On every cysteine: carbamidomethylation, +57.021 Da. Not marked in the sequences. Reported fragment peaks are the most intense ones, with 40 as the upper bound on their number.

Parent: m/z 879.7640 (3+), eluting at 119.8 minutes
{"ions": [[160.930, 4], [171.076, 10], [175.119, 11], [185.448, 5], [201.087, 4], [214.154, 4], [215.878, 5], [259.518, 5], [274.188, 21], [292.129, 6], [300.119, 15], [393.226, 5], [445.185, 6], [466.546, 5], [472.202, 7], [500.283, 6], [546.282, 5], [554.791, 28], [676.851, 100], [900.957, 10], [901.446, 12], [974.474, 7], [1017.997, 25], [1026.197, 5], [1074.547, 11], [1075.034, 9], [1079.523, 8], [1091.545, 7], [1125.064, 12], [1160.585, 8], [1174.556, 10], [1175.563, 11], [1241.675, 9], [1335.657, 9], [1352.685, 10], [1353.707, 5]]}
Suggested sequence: STEATLSFGYLDPFPPEERPEVR, probability 99%
Elemental formula: C119H177N29O39
Calculated monoisotopic mass: 2636.2758 Da
Mass error: -2.2 ppm
Intensity explained: 74%
Bonds covered: 11 of 22
Protein match: Contactin-1 (CNTN1, Q12860)
Species: Homo sapiens
Order not fixed by the main ion series: S1-E3, G9-D12, P13-F14, P15-R19, P20-E21
Ions assigned:
- 171.08: b2-18
- 175.12: y1
- 201.09: int(EA)
- 274.19: y2
- 292.13: int(SFG)
- 300.12: b3-18
- 472.20: b5-18
- 500.28: y4
- 546.28: y9-17^2+
- 554.79: y9^2+
- 676.85: y11^2+
- 900.96: y15^2+
- 974.47: y16^2+
- 1018.00: y17^2+
- 1074.55: y18^2+
- 1091.55: y9-17
- 1125.06: y19^2+
- 1160.59: y20^2+
- 1335.66: y11-17
- 1352.69: y11

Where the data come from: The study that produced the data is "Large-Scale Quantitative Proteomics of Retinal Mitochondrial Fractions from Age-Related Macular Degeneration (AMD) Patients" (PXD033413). The sample derives from Homo sapiens. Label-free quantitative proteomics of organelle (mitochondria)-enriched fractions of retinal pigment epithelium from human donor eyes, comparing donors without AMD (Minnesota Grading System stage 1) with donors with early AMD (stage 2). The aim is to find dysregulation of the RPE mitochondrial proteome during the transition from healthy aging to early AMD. Experimental condition: material: retinal pigment epithelium, organelle-enriched fraction; clinical group: no AMD (Minnesota Grading System stage 1). Proteolysis was carried out with trypsin. Acquired on Orbitrap Fusion Lumos.